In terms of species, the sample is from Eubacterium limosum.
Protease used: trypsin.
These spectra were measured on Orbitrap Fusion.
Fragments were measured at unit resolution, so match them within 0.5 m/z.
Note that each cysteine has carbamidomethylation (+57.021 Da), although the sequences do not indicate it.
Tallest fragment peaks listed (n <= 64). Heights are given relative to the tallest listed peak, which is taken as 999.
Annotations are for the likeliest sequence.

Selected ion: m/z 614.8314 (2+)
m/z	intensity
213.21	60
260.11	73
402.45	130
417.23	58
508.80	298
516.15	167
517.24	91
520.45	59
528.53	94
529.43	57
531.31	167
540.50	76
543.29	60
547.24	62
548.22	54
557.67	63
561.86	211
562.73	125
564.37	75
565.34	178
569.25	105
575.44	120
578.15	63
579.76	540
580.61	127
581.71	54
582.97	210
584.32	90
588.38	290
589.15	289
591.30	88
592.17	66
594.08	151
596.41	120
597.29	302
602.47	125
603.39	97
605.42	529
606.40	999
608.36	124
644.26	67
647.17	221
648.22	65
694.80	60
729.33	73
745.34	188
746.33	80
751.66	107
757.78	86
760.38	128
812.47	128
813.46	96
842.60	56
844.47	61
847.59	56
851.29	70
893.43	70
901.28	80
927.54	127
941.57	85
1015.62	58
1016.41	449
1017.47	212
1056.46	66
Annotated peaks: 213.21: b2, 402.45: y3, 508.80: y9^2, 565.34: y10^2, 605.42: prec-18^2, 745.34: y6, 746.33: y6+i, 844.47: y7, 941.57: b9, 1016.41: y9, 1017.47: y9+i
Putative IDs:
- VIDGVDLDNIR (almost certain)
PTMs: none
Elemental formula: C52H89N15O19
Calculated monoisotopic mass: 1227.6459 Da
Intensity explained: 24%
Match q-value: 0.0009
Protein match: short-chain-enoyl-CoA hydratase (B2M23_01190, A0AAC9QRI4)
Protein positions: 37-47
Species: Eubacterium limosum
Order not fixed by the main ion series: D3-G4, D6-D8, I10-R11